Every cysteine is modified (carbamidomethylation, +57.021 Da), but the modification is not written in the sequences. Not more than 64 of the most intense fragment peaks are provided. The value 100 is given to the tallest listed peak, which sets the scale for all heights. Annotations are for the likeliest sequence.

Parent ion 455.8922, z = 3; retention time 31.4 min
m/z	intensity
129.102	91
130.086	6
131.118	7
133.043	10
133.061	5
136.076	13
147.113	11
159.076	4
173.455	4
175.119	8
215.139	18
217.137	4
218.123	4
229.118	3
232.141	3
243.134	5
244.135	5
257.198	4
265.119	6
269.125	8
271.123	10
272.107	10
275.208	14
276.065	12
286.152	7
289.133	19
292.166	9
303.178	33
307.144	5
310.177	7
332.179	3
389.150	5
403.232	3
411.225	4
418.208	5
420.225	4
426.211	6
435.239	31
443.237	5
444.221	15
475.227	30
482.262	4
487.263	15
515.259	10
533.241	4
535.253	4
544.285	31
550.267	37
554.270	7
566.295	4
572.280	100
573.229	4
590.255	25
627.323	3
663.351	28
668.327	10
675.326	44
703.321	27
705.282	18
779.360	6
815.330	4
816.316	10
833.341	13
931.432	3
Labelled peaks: y1 +K (147.11); y2 +K (275.21); y3 +C (435.24); y3++ (218.12); y4 +D (550.27); y5 +L (663.35); y5++ (332.18); y7++ +GM (426.21); b2 +ER (286.15); b4 +TG (444.22); b5 +A (515.26); b6 +G (572.28); b7 +M (703.32); b9 +LD (931.43); y1-H2O (129.10); y1-NH3 (130.09); y2-H2O (257.20); y3-NH3 (418.21); y4-NH3 (533.24); b2-NH3 (269.13); b6-H2O (554.27); a5 (487.26); a6 (544.29); a7 (675.33); internal LDC (389.15); Imm-C(cam) (133.04)
Leading candidate: ERTGAGMLDCKK
Chance of being right: 0.99
PTMs: only the fixed ones | Molecular formula: C54H96N18O19S2 | Calculated mass: 1364.6541 Da | Mass error: +0.5 ppm | Share of listed intensity explained: 61% | Cleavages seen: 9 of 11 | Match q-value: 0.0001 | Protein match: Elongation factor Ts (tsf, Q8R600) | Organism: Fusobacterium nucleatum | Neutral mass: 1364.655 Da | Residues whose order the peaks leave open: E1-R2, T3-G4

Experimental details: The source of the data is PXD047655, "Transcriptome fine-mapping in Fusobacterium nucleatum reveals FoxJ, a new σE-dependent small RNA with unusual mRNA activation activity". Species of origin: Fusobacterium nucleatum subsp. nucleatum ATCC 23726. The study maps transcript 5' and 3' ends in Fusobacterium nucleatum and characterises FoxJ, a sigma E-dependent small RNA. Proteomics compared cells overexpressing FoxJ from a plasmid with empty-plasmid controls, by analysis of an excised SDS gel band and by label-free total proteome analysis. Sample details: strain: ATCC 23726; material: cells; genome: NZ_CP028109.1. Proteins were digested with trypsin. How were the spectra acquired? On Orbitrap Fusion, using HCD.